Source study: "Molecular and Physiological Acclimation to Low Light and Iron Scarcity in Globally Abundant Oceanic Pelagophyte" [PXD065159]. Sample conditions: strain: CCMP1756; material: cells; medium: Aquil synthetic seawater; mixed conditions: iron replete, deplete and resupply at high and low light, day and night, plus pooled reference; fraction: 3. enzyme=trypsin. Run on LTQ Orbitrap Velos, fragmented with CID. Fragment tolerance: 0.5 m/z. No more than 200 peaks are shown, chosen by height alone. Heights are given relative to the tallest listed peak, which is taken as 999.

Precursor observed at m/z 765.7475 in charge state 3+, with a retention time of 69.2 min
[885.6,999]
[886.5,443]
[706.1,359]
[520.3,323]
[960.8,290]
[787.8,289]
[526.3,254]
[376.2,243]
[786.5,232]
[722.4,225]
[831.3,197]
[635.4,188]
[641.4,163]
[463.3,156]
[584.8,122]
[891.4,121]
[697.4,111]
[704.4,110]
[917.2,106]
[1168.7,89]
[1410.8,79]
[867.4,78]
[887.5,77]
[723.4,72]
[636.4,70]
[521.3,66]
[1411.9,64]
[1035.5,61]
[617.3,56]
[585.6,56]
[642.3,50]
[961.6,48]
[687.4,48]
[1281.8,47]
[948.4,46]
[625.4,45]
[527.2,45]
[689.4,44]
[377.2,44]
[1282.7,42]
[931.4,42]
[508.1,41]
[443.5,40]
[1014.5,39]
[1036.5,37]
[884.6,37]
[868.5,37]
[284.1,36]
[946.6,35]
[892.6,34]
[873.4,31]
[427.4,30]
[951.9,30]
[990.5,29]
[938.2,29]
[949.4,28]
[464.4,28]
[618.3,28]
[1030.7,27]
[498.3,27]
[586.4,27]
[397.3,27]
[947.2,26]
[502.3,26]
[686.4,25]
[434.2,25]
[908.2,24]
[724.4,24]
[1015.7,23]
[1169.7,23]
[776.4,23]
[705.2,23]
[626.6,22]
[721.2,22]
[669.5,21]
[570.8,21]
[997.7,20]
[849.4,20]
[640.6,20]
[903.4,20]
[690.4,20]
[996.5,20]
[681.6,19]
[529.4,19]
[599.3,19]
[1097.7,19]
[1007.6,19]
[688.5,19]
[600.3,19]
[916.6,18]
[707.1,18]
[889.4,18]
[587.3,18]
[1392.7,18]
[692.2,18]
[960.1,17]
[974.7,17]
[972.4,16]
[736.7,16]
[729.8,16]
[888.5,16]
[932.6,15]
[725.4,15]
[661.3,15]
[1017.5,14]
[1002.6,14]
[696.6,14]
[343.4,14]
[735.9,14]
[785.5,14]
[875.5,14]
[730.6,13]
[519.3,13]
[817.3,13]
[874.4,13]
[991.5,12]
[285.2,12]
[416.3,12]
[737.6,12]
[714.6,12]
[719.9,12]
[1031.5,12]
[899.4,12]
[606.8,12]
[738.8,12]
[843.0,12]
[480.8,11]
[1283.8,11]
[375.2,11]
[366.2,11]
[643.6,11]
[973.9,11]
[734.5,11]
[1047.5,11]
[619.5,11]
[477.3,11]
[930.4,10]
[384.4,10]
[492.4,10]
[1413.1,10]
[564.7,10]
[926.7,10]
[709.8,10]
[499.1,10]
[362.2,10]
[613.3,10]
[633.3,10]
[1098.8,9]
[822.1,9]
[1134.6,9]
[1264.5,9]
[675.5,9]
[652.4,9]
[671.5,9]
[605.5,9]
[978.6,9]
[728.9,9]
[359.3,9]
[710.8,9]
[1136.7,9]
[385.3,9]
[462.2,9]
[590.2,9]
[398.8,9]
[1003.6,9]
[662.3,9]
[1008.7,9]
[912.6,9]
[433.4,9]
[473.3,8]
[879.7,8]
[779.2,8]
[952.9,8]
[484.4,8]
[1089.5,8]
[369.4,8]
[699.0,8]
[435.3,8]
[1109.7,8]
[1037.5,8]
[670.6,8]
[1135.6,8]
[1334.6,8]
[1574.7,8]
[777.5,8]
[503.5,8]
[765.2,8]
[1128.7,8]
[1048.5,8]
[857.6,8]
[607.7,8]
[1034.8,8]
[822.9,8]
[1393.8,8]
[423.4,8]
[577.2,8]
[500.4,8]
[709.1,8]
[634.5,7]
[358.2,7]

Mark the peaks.
- 376.2: y1
- 463.3: y2
- 520.3: y3
- 635.4: y4
- 722.4: y5
- 1014.5: y7
- 948.4: y15++
- 687.4: b4
- 786.5: b5
- 1168.7: b9
- 584.8: b9++
- 1281.8: b10
- 641.4: b10++
- 787.8: b12++
- 831.3: b13++
- 917.2: b15++
- 960.8: b16++
- 704.4: y5-H2O
- 867.4: y6-H2O
- 669.5: b4-H2O
- 706.1: b11++ or y11++
- 885.6: b6 or y6
- 377.2: y1 M+1
- 464.4: y2 M+1
- 521.3: y3 M+1
- 636.4: y4 M+1
- 670.6: b4-H2O M+1
- 688.5: b4 M+1
- 723.4: y5 M+1
- 868.5: y6-H2O M+1
- 1169.7: b9 M+1
- 1282.7: b10 M+1

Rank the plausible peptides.
(tmt)-LGWTVVPDALEYSDGSK(tmt)
Reliability: confident
Alternatives: none